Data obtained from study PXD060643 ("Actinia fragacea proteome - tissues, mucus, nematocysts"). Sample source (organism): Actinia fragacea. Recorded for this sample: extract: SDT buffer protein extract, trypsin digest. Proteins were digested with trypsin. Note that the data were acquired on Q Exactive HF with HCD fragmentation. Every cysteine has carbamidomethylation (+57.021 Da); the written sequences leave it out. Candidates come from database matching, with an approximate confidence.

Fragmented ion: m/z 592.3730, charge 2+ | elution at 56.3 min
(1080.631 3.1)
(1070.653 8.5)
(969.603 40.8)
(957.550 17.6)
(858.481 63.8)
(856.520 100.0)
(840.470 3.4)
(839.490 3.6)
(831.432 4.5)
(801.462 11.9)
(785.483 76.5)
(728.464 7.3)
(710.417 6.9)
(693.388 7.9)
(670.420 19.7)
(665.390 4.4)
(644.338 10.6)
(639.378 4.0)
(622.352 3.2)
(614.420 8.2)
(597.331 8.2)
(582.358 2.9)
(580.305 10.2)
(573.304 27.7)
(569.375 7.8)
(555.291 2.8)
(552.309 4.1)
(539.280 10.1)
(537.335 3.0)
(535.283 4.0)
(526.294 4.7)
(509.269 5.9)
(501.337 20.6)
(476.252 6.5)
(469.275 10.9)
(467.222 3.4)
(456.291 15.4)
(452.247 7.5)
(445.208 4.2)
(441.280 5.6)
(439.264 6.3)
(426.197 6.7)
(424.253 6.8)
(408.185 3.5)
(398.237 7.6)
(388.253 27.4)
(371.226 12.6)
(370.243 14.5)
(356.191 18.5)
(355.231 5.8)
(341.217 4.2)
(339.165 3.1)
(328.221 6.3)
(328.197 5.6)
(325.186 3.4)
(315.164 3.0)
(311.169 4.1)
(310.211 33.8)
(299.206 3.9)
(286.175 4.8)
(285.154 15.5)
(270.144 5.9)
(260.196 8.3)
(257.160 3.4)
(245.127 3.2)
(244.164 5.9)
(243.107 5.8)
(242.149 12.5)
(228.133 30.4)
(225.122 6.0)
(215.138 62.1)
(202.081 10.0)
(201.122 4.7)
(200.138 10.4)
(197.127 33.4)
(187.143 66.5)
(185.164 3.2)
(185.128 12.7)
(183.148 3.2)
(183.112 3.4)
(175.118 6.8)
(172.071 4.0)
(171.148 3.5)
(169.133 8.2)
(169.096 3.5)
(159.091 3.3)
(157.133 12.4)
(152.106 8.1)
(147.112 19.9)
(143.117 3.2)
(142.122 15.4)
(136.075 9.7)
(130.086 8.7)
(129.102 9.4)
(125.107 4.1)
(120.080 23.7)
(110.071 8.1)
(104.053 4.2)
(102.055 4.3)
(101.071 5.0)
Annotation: 147.112 -> y1 +K; 260.196 -> y2 +I; 388.253 -> y3 +Q; 501.337 -> y4 +I; 614.420 -> y5 +L; 728.464 -> y6 +N; 785.483 -> y7 +G; 856.520 -> y8 +A; 969.603 -> y9 +I; 1070.653 -> y10 +T; 215.138 -> b2 +LT; 328.221 -> b3 +I; 129.102 -> y1-H2O; 130.086 -> y1-NH3; 370.243 -> y3-H2O; 371.226 -> y3-NH3; 839.490 -> y8-NH3; 197.127 -> b2-H2O; 310.211 -> b3-H2O; 552.309 -> b6-H2O; 665.390 -> b7-H2O; 187.143 -> a2; 157.133 -> internal-IA-CO; 172.071 -> internal-GN; 185.128 -> internal-IA; 200.138 -> internal-NL-CO; 228.133 -> internal-NL; 242.149 -> internal-IQ; 243.107 -> internal-AGN; 285.154 -> internal-GNL; 286.175 -> internal-TIA; 341.217 -> internal-NLI; 355.231 -> internal-LIQ; 356.191 -> internal-IAGN; 398.237 -> internal-GNLI; 469.275 -> internal-NLIQ; 101.071 -> immonium Q
Proposed peptide: LTIAGNLIQIK
Assignment confidence: 99%
Runners-up: none
Formula: C54H98N14O15; Monoisotopic mass: 1182.7336 Da; Error: -1.8 ppm; Intensity explained: 60%; Backbone bonds with an ion: 10 of 10; Precursor neutral mass: 1182.731 Da; Specificity: one end was not made by the enzyme; Stretches of unproven order: none